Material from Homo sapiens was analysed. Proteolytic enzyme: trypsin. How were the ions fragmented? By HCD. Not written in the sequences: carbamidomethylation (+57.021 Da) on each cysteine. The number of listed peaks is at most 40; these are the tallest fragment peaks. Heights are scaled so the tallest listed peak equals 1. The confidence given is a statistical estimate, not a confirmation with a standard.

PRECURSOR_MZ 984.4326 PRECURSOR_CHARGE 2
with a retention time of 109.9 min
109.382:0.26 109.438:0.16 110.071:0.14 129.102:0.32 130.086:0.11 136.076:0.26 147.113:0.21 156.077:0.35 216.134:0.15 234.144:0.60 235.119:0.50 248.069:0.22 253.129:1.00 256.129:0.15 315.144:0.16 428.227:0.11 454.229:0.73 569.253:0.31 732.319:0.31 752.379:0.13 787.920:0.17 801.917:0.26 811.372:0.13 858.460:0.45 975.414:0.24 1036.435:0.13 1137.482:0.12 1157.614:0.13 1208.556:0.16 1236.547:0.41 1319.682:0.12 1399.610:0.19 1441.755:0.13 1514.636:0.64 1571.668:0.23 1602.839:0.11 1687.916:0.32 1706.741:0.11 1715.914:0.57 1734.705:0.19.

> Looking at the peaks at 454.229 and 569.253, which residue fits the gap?
The distance between the peaks is 115.024, which fits the residue mass of aspartate (D), 115.027.

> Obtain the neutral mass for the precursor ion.
Applying (m/z − 1.00728) × 2 yields 1966.851 Da.

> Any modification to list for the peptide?
No, none.

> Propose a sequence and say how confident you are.
SCVPRCFETVYDGYSK
Conf.: 99%

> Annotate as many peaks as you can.
y4	454.23
b12	1514.64
y2	234.14
b10	1236.55
y1-H2O	129.10
y6	732.32
y5	569.25
immonium Y	136.08
b13	1571.67
b2	248.07
y1	147.11
b11	1399.61
y10	1208.56
y2-H2O	216.13
b8	1036.44
y13²⁺	811.37
b9	1137.48
y1-NH3	130.09

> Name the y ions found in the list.
y1, y2, y4, y5, y6, y10 and y13.

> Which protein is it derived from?
Ly-6/neurotoxin-like protein 1 (LYNX1, P0DP58), residues 63 to 78.

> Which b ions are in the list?
b2, b8, b9, b10, b11, b12 and b13.